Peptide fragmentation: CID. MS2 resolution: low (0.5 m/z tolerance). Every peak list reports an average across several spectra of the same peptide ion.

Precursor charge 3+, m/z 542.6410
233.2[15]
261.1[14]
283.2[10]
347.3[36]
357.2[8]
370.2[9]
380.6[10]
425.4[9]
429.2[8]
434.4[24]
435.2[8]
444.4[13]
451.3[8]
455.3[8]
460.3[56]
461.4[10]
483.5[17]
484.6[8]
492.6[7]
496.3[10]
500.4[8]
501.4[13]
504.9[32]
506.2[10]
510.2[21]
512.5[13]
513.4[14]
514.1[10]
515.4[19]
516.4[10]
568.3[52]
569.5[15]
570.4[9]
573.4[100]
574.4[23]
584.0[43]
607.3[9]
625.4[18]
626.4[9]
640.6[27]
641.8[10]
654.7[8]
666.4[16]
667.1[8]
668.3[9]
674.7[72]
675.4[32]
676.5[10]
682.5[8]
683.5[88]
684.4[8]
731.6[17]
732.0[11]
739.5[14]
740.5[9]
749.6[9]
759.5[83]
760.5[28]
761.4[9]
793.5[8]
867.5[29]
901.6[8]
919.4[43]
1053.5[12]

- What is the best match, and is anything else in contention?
  M[Oxidation]LPPLGNQWIISIK
Confidence: 99%

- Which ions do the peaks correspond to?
  233.2 = a2; 261.1 = b2; 347.3 = y3; 370.2 = b7++; 425.4 = b8-H2O++; 434.4 = b8++; 444.4 = y7++; 455.3 = b4; 460.3 = y4; 461.4 = y4 isotope; 501.4 = y8++; 568.3 = b5; 573.4 = y5; 574.4 = y5 isotope; 584.0 = b10++; 625.4 = b6; 626.4 = b6 isotope; 640.6 = b11++; 683.5 = y12++; 739.5 = b7; 759.5 = y6; 760.5 = y6 isotope; 867.5 = b8; 1053.5 = b9